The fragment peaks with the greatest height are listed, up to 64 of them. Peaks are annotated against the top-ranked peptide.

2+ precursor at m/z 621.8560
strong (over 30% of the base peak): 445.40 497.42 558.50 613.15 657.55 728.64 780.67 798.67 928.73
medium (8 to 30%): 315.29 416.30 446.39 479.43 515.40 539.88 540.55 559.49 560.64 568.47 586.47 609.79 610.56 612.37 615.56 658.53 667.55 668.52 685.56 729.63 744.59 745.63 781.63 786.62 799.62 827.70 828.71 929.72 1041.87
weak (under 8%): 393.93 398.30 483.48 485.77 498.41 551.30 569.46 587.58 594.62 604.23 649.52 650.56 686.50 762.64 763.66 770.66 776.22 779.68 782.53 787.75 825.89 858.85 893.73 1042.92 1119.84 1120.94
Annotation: b_3 at 315.29; b_4-H2O at 398.30; b_4 at 416.30; y_4 at 445.40; y_4 iso1 at 446.39; b_5-H2O at 497.42; b_5 at 515.40; y_5-H2O at 540.55; y_5 at 558.50; y_5 iso1 at 559.49; b_6-H2O at 568.47; b_6 at 586.47; b_6 iso1 at 587.58; parent-H2O++ at 613.15; y_6 at 657.55; y_6 iso1 at 658.53; b_7-H2O at 667.55; b_7 at 685.56; b_7 iso1 at 686.50; y_7 at 728.64; y_7 iso1 at 729.63; a_8 at 770.66; b_8-H2O at 780.67; b_8 at 798.67; b_8 iso1 at 799.62; y_8 at 827.70; y_8 iso1 at 828.71; y_9 at 928.73; y_9 iso1 at 929.72; y_10 at 1041.87; y_10 iso1 at 1042.92
Call: NSITVAVIPNSK
Confidence: 99%
Formula: C54H95N15O18; Monoisotopic mass: 1241.6980 Da; Error: -0.4 ppm; Neutral mass: 1241.697 Da; Stretches of unproven order: N1-S2, P9-K12

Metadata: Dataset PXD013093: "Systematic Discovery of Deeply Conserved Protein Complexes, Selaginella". This sample is of Selaginella moellendorffii origin. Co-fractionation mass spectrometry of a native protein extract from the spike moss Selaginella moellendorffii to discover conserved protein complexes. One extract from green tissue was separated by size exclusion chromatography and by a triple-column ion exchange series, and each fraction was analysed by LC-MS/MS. Conditions of this sample: run type: fraction series; material: green tissue; extract: native protein extract, size exclusion chromatography; fraction: SEC fraction 23. The protease used was trypsin. The mass spectrometer used for acquisition was Orbitrap Fusion Lumos. Fragments were measured at unit resolution, so match them within 0.5 m/z.